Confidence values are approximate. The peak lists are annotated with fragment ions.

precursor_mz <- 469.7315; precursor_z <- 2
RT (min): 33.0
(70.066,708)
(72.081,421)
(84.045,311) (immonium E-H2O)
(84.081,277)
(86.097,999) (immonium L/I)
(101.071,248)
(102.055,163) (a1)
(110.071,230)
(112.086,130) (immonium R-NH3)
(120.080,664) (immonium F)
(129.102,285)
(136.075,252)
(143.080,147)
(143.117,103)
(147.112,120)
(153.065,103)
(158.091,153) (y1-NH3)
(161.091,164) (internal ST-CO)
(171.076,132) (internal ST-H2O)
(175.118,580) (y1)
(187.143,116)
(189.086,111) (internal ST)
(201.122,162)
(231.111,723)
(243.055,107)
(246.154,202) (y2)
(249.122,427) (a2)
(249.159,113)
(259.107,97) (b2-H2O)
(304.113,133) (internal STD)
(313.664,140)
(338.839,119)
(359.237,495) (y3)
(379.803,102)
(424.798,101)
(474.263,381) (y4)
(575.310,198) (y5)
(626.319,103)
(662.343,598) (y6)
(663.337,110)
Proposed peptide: EFSTDLAR
ID confidence: 0.99
Molecular formula: C40H63N11O15 | Precursor mass error: -2.2 ppm | Cleavages seen: 6 of 7 | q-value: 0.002 | Organism: Nitrospira moscoviensis | Measured neutral mass: 937.448 Da

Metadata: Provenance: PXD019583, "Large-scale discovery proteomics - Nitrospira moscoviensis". The sample comes from Nitrospira moscoviensis. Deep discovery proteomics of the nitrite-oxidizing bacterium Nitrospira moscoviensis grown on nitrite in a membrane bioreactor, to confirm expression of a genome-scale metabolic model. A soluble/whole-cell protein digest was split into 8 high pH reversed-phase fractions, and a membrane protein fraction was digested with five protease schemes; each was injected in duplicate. Conditions of this sample: run type: fraction series; strain: M-1; genome: NZ_CP011801.1; material: cells; medium: NOB mineral salts medium with nitrite; setting: membrane bioreactor, steady state; extract: soluble protein fraction, high pH reversed-phase fractionated; fraction: high pH fraction 2. Enzymatic digestion was performed using trypsin. Measured on Q Exactive.